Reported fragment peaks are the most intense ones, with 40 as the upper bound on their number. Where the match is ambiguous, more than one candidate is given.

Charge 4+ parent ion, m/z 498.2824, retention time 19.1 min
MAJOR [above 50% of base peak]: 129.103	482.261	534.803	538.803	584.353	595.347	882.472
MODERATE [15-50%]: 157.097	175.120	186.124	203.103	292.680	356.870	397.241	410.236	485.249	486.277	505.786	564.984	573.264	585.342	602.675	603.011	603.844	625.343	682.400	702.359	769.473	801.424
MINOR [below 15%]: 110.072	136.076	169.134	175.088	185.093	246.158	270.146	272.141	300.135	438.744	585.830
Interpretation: GYRVPEVLLSGHHEKIR
P(correct): 99%
Next best: n/a
Modifications: none | Molecular formula: C89H144N28O24 | Intensity explained: 35% | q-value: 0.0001 | Order not fixed by the main ion series: G1-E6, H13-I16
Peak identities:
538.803: y9^2
482.261: y8^2
595.347: y10^2
702.359: b6
801.424: b7
682.400: y5
505.786: b9-17^2
175.120: y1
410.236: y6^2
136.076: Y immonium
110.072: H immonium
438.744: y7^2

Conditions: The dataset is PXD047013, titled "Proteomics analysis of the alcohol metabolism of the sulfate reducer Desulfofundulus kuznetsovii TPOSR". Source species: Desulfofundulus sp. TPOSR. Recorded for this sample: strain: TPOSR (DSM 110707); genome: GCF_011393055.1; material: cells; treatment: lactate (20 mM) as electron donor; time: mid-exponential phase. For digestion, trypsin was used. Instrument and fragmentation method: Orbitrap Exploris 480, HCD.